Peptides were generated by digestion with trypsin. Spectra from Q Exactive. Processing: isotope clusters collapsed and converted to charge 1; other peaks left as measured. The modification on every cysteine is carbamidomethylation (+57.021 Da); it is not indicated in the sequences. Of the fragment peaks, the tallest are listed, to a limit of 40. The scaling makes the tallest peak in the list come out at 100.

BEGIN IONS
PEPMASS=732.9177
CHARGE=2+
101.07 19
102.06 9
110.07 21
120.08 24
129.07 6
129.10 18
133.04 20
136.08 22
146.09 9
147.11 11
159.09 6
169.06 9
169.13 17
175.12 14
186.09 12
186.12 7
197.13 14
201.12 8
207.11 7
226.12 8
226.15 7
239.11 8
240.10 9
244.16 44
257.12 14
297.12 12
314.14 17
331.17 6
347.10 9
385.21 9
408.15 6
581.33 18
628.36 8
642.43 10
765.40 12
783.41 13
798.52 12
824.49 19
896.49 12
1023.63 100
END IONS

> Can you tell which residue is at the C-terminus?
Arginine (R).

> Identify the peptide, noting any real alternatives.
  ANQQPQGVLQLLR - 99%

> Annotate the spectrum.
101.07 Imm-Q; 169.06 b2-NH3; 175.12 y1; 186.09 b2; 297.12 b3-NH3; 314.14 b3; 642.43 y5; 798.52 y7; 1023.63 y9

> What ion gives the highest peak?
That's y9 at m/z 1023.63, in other words the last 9 residues (PQGVLQLLR), charge 1+.

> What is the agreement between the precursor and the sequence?
Calculation gives m/z 732.9177, hence an error of 0.0 ppm.

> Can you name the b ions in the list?
b2 and b3.

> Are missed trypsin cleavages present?
None were missed.